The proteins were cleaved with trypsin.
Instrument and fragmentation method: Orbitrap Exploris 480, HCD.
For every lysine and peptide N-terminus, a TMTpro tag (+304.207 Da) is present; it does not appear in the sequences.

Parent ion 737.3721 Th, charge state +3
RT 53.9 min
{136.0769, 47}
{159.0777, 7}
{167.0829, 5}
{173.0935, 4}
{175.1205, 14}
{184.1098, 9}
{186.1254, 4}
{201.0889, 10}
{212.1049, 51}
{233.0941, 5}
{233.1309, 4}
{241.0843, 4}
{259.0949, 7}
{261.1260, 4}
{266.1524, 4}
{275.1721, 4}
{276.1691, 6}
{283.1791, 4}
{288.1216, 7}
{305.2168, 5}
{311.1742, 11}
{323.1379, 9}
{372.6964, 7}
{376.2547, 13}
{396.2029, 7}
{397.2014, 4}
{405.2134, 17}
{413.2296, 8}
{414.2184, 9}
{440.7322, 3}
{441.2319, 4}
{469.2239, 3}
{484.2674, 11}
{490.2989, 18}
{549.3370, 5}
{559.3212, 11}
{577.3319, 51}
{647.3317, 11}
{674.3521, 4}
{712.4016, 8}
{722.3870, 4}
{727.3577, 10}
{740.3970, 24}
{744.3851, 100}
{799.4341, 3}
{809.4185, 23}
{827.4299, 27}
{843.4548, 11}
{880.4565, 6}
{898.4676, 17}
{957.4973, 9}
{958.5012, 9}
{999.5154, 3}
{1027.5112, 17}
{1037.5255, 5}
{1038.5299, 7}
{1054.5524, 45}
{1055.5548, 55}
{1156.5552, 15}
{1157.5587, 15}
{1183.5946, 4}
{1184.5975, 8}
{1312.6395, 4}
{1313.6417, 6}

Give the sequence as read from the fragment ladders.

Precursor at m/z 737.3721 and 3+, hence neutral mass 2209.094 Da.

The y-ion series, read from the C-terminus, with a start of 19.018 (water plus a proton):
y1 175.1205: +156.1027 = R
y2 276.1691: +101.0486 = T
y3 413.2296: +137.0605 = H
y4 484.2674: +71.0378 = A
y5 647.3317: +163.0643 = Y
y6 744.3851: +97.0534 = P
y7 843.4548: +99.0697 = V
y8 957.4973: +114.0425 = N
y9 1054.5524: +97.0551 = P
y10 1183.5946: +129.0422 = E
y11 1312.6395: +129.0449 = E
Delta mass, final y ion to intact peptide (MH+): 897.46 = a stretch that the mass alone does not identify

Reading from the N-terminal end, the b series starts at a proton (1.007):
b1 376.2547: +375.2474 = A with the terminal +304.21
b2 490.2989: +114.0442 = N
b3 577.3319: +87.0330 = S
b4 740.3970: +163.0651 = Y
b5 827.4299: +87.0329 = S
b6 898.4676: +71.0377 = A
b7 1027.5112: +129.0436 = E
b8 1156.5552: +129.0440 = E

The sequence assigned to this spectrum is ANSYSAEEPNVPYAHTR, and its computed mass is 2209.072 Da.

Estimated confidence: high, 99%
Marked peaks: 136.0769 is imm Y, 159.0777 is int SA, 173.0935 is int AE-28, 175.1205 is y1, 184.1098 is int PN-28, 201.0889 is int AE, 212.1049 is int PN, 233.1309 is int PY-28, 241.0843 is int EE-18, 259.0949 is int EE, 261.1260 is int PY, 276.1691 is y2, 288.1216 is int SAE, 305.2168 is cleaved tag, 311.1742 is int PNV, 372.6964 is y6^2, 376.2547 is b1, 396.2029 is y3-17, 413.2296 is y3, 469.2239 is int PYAH, 484.2674 is y4, 490.2989 is b2, 549.3370 is a3, 559.3212 is b3-18, 577.3319 is b3, 647.3317 is y5, 712.4016 is a4, 722.3870 is b4-18, 727.3577 is y6-17, 740.3970 is b4, 744.3851 is y6, 799.4341 is a5, 809.4185 is b5-18, 827.4299 is b5, 843.4548 is y7, 880.4565 is b6-18, 898.4676 is b6, 957.4973 is y8, 958.5012 is y8 iso1, 999.5154 is a7, 1027.5112 is b7, 1037.5255 is y9-17, 1054.5524 is y9, 1055.5548 is y9 iso1, 1156.5552 is b8, 1157.5587 is b8 iso1, 1183.5946 is y10, 1312.6395 is y11, 1313.6417 is y11 iso1